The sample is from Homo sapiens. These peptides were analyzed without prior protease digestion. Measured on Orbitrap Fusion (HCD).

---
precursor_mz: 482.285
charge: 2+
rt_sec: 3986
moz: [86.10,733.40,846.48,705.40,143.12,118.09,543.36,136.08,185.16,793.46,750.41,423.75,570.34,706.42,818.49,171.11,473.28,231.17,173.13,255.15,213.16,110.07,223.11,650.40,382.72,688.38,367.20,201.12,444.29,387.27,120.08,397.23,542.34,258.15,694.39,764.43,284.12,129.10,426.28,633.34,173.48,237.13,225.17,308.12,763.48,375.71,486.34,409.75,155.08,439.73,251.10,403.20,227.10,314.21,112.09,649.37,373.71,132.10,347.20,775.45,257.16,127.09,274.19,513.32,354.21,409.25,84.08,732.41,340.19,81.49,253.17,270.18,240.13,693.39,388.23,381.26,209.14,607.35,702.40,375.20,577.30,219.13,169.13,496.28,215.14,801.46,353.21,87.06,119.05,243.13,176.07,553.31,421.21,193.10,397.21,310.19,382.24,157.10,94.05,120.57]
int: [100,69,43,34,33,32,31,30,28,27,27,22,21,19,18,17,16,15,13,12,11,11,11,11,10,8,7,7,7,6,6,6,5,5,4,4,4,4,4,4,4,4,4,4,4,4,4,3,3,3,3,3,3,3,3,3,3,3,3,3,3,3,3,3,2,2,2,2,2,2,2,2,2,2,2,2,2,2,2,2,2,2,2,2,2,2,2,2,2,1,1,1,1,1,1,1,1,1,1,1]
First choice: GLSYGVIRV (prob. 99%)
Elemental formula: C44H74N12O12; Calculated monoisotopic mass: 962.5549 Da; Share of listed intensity explained: 52%; Cleavages seen: 7 of 8; Residues whose order the peaks leave open: G1-L2
Identified fragments: 86.10 = L/I immonium, 112.09 = R-NH3 immonium, 118.09 = y1, 129.10 = internal GV-CO, 136.08 = Y immonium, 143.12 = a2, 157.10 = internal GV, 171.11 = b2, 173.13 = internal LS-CO, 201.12 = internal LS, 223.11 = internal SY-CO, 240.13 = b3-H2O, 251.10 = internal SY, 257.16 = y2-NH3, 258.15 = b3, 274.19 = y2, 308.12 = internal SYG, 387.27 = y3, 388.23 = y7-H2O(2+), 397.23 = y7(2+), 403.20 = b4-H2O, 421.21 = b4, 423.75 = b8(2+), 426.28 = internal GVIR, 473.28 = precursor-H2O(2+), 486.34 = y4, 543.36 = y5, 577.30 = b6, 775.45 = y7-H2O, 793.46 = y7, 818.49 = a8, 846.48 = b8
Probable second peptide in the scan: VIGPELVHV (2+), giving 213.16 = b2, 255.15 = y2, 270.18 = b3, 354.21 = y3, 496.28 = b5, 693.39 = y6, 750.41 = y7